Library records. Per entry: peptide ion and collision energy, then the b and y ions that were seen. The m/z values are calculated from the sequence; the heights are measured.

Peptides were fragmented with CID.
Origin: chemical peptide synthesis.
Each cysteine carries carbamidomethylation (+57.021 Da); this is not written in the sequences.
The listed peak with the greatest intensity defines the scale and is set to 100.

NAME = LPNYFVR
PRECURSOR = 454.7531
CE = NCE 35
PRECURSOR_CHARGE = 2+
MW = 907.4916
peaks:
[175.119:3] = y1
[211.144:4] = b2
[274.187:2] = y2
[325.187:2] = b3
[349.685:2] = y5(2+)
[398.211:100] = y6(2+)
[421.256:10] = y3
[488.250:2] = b4
[584.319:6] = y4
[698.362:19] = y5
[734.387:1] = b6
[795.415:8] = y6
$$$$

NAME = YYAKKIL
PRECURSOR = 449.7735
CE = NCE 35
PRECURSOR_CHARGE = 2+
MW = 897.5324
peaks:
[132.102:3] = y1
[245.186:5] = y2
[263.637:8] = b4(2+)
[286.710:3] = y5(2+)
[327.134:32] = b2
[327.684:10] = b5(2+)
[368.242:27] = y6(2+)
[373.281:10] = y3
[384.226:38] = b6(2+)
[398.171:8] = b3
[501.376:12] = y4
[526.266:3] = b4
[572.413:100] = y5
[654.361:11] = b5
[735.476:13] = y6
[767.445:20] = b6
$$$$

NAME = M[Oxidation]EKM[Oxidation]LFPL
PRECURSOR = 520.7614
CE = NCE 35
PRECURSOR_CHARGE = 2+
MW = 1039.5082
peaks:
[229.155:71] = y2
[376.223:6] = y3
[406.688:3] = b6(2+)
[455.214:12] = b7(2+)
[489.307:8] = y4
[665.300:7] = b5
[764.438:2] = y6
[812.368:100] = b6
$$$$

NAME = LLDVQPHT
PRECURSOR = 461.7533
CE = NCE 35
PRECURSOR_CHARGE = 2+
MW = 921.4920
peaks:
[227.175:33] = b2
[241.622:1] = y4(2+)
[257.124:3] = y2
[342.202:13] = b3
[348.669:2] = y6(2+)
[354.177:20] = y3
[402.224:11] = b7(2+)
[405.211:5] = y7(2+)
[441.271:12] = b4
[482.236:11] = y4
[569.329:14] = b5
[581.304:12] = y5
[696.331:100] = y6
[809.415:5] = y7
$$$$

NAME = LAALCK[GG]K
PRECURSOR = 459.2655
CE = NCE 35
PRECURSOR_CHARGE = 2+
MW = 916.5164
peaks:
[147.113:9] = y1
[185.128:43] = b2
[256.166:26] = b3
[331.686:2] = y4(2+)
[367.205:54] = y5(2+)
[369.250:14] = b4
[386.213:20] = b6(2+)
[389.251:13] = y2
[402.723:84] = y6(2+)
[529.280:8] = b5
[549.281:69] = y3
[662.365:36] = y4
[733.403:100] = y5
[771.418:13] = b6
[804.440:18] = y6
$$$$

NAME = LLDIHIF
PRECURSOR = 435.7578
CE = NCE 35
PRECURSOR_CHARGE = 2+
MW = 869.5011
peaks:
[166.086:4] = y1
[227.175:30] = b2
[279.170:2] = y2
[322.674:2] = y5(2+)
[342.202:5] = b3
[353.218:3] = b6(2+)
[379.216:2] = y6(2+)
[416.229:3] = y3
[529.313:6] = y4
[592.345:2] = b5
[644.340:100] = y5
[705.429:5] = b6
[757.424:9] = y6
$$$$

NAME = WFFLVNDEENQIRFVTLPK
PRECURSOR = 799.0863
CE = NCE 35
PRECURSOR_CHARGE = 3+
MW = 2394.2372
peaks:
[244.166:4] = y2
[334.155:8] = b2
[481.223:8] = b3
[487.313:1] = y8(2+)
[594.307:4] = b4
[608.364:3] = y10(2+)
[672.885:2] = y11(2+)
[693.376:6] = b5
[737.407:7] = y12(2+)
[851.942:37] = y14(2+)
[901.476:45] = y15(2+)
[958.018:37] = y16(2+)
[1031.552:100] = y17(2+)
[1105.086:8] = y18(2+)
[1125.073:1] = b18(2+)
$$$$

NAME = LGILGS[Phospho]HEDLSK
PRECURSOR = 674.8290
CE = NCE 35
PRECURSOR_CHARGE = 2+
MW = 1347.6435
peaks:
[234.145:26] = y2
[284.197:59] = b3
[347.229:51] = y3
[364.682:4] = y6(2+)
[379.683:4] = b7(2+)
[397.281:23] = b4
[444.205:20] = b8(2+)
[448.181:1] = y7(2+)
[454.302:60] = b5
[462.256:36] = y4
[476.692:4] = y8(2+)
[501.718:7] = b9(2+)
[533.234:73] = y9(2+)
[558.260:10] = b10(2+)
[589.776:67] = y10(2+)
[591.298:20] = y5
[601.776:31] = b11(2+)
[618.287:100] = y11(2+)
[621.301:20] = b6
[728.357:18] = y6
[758.360:8] = b7
[887.402:14] = b8
[895.356:20] = y7
[952.377:58] = y8
[1002.429:37] = b9
[1065.461:29] = y9
[1115.513:27] = b10
[1178.545:2] = y10
[1202.545:19] = b11
$$$$

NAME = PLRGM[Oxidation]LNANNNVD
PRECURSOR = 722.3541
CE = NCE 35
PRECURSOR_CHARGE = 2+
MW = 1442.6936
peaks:
[367.245:4] = b3
[461.199:2] = y4
[492.258:2] = b9(2+)
[549.280:6] = b10(2+)
[571.302:5] = b5
[575.242:4] = y5
[606.301:42] = b11(2+)
[617.286:2] = y11(2+)
[646.279:11] = y6
[655.835:100] = b12(2+)
[673.828:4] = y12(2+)
[684.386:7] = b6
[760.322:3] = y7
[798.429:8] = b7
[869.466:6] = b8
[873.406:1] = y8
[983.509:8] = b9
[1077.463:2] = y10
[1097.552:6] = b10
[1211.595:1] = b11
[1233.564:1] = y11
$$$$

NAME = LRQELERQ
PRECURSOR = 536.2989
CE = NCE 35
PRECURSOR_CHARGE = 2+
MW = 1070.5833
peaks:
[270.192:9] = b2
[303.178:21] = y2
[385.214:1] = b6(2+)
[398.251:4] = b3
[432.220:4] = y3
[463.264:67] = b7(2+)
[479.757:28] = y7(2+)
[527.294:100] = b4
[545.304:18] = y4
[640.378:12] = b5
[674.347:7] = y5
[769.420:36] = b6
[802.405:24] = y6
$$$$

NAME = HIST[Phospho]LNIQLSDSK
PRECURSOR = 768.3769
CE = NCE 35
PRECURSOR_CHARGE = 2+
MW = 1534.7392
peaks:
[234.145:22] = y2
[251.150:65] = b2
[338.182:6] = b3
[339.177:3] = y6(2+)
[349.172:11] = y3
[373.665:2] = b6(2+)
[430.207:4] = b7(2+)
[436.204:33] = y4
[452.740:2] = y8(2+)
[494.237:2] = b8(2+)
[509.282:8] = y9(2+)
[519.196:5] = b4
[549.288:43] = y5
[550.779:16] = b9(2+)
[594.295:5] = b10(2+)
[599.789:3] = y10(2+)
[632.280:15] = b5
[643.305:2] = y11(2+)
[677.346:44] = y6
[695.324:7] = b12(2+)
[699.847:17] = y12(2+)
[746.323:46] = b6
[790.430:34] = y7
[859.407:28] = b7
[904.473:100] = y8
[987.466:22] = b8
[1017.557:64] = y9
[1100.550:42] = b9
[1187.582:54] = b10
[1198.572:7] = y10
[1285.604:93] = y11
[1302.609:30] = b11
[1389.641:4] = b12
[1398.688:5] = y12
$$$$